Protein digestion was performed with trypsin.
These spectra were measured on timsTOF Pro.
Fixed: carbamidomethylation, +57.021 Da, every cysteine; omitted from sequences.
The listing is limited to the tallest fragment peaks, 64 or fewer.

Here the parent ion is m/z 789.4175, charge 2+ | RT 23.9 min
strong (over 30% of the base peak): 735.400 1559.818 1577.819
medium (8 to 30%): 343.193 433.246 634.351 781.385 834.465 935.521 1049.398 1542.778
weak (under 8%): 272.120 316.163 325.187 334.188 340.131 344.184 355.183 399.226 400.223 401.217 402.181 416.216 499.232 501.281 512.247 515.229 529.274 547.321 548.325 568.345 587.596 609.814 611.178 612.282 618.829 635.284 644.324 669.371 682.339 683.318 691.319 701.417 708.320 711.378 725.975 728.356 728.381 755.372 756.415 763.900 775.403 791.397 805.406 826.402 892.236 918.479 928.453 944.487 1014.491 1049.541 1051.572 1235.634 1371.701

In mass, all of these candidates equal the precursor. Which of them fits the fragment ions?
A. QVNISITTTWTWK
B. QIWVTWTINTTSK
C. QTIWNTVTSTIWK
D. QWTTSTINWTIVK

C
How many b and y ions does each candidate match? 2 for A, 0 for B, 9 for C and 0 for D.

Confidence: 0.99
Peak annotations:
* 547.321 = y4+
* 634.351 = y5+
* 735.400 = y6+
* 834.465 = y7+
* 935.521 = y8+
* 1049.541 = y9+
* 1235.634 = y10+
* 343.193 = b3+
* 529.274 = b4+
* 944.487 = b8+
* 316.163 = y2-NH3+
* 918.479 = y8-NH3+
* 609.814 = y10-NH3++
* 325.187 = b3-H2O+
* 512.247 = b4-NH3+
* 826.402 = b7-NH3+
* 1014.491 = b9-NH3+
* 501.281 = a4+
* 1577.819 = p+
* 401.217 = int. TIW